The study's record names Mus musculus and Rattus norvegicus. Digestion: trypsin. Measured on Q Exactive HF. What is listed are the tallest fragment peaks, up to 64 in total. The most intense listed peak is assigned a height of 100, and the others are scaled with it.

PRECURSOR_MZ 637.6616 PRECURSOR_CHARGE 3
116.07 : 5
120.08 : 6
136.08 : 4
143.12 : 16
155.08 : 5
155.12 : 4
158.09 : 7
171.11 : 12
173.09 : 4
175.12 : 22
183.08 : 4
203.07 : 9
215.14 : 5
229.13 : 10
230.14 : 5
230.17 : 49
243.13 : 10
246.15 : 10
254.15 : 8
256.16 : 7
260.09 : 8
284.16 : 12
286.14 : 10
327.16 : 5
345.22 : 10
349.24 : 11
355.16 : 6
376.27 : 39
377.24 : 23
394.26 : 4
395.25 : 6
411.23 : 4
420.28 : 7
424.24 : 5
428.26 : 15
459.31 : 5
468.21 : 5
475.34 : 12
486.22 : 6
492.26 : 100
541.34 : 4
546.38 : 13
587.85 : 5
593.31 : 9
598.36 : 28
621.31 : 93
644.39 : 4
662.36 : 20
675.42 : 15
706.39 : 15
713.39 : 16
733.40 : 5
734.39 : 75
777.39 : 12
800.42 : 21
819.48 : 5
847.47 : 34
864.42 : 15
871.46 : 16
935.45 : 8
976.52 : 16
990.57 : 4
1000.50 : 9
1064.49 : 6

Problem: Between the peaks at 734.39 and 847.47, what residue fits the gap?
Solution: For a gap of 113.08, the match is leucine or isoleucine (L/I), with residue mass 113.08.

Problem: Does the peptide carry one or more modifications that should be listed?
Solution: Yes. Mods: a TMT 6/10/11-plex tag on the N-terminus and oxidation on M12.

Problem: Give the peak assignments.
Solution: F immonium at 120.08, internal GI-28 at 143.12, y1-17 at 158.09, internal GI at 171.11, y1 at 175.12, internal SD at 203.07, internal EI-28 at 215.14, y2-17 at 229.13, whole tag at 230.17, internal EI at 243.13, y2 at 246.15, internal SDG at 260.09, internal DGI at 286.14, y3 at 345.22, a1 at 349.24, b1 at 377.24, y4-64 at 428.26, b2 at 492.26, y5-64 at 541.34, a3 at 593.31, y6-64 at 598.36, b3 at 621.31, y6 at 662.36, a4 at 706.39, y7-64 at 713.39, b4 at 734.39, y7 at 777.39, y8-64 at 800.42, a5 at 819.48, b5 at 847.47, y8 at 864.42, y9-64 at 871.46, y9 at 935.45, b6 at 976.52, y10-64 at 1000.50, y10 at 1064.49

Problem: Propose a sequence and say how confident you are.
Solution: (+229.16)-FDEILEASDGIM(+15.99)VAR
Estimated confidence: 0.98
Alternatives: none in contention

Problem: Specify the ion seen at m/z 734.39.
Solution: The peak at m/z 734.39 is the ion b4, which here means the first 4 residues (FDEI), charge 1+.